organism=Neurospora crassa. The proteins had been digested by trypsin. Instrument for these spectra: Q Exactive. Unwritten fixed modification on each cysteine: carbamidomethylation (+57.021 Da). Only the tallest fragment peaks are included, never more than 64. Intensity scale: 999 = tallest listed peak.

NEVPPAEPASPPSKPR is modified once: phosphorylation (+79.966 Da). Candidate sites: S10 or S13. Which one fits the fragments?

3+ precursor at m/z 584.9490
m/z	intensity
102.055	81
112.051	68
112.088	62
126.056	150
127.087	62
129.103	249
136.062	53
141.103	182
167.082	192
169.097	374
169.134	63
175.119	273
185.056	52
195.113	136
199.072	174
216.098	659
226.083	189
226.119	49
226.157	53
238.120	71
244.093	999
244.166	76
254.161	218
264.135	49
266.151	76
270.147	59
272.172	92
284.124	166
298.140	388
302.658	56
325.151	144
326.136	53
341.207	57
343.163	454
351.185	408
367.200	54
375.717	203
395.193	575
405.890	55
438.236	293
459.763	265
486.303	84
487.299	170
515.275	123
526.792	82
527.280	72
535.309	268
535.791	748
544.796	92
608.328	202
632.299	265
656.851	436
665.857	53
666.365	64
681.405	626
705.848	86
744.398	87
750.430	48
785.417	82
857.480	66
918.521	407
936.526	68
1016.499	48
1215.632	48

The position is S10, as in NEVPPAEPAS[+79.9663]PPSKPR. Checked against y6 2+ at 341.207, y4 at 487.299 and y6 at 681.405: S10 fits, no fit for S13.

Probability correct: 0.99
Annotated peaks: 102.055 [Imm-E]; 112.088 [Imm-R-NH3]; 141.103 [internal PA-CO]; 169.097 [internal PA]; 175.119 [y1]; 195.113 [internal PP]; 216.098 [a2]; 226.083 [b2-H2O]; 226.157 [internal KP]; 244.093 [b2]; 254.161 [y2-H2O]; 266.151 [internal PPA]; 272.172 [y2]; 298.140 [internal PAE]; 325.151 [b3-H2O]; 326.136 [b3-NH3]; 341.207 [y6 2+]; 343.163 [b3]; 375.717 [y7-H3PO4 2+]; 395.193 [internal PPAE]; 459.763 [y9-H3PO4 2+]; 487.299 [y4]; 608.328 [y12-H3PO4 2+]; 656.851 [y13-H3PO4 2+]; 681.405 [y6]; 705.848 [y13 2+]; 750.430 [y7-H3PO4]; 918.521 [y9-H3PO4]; 1016.499 [y9]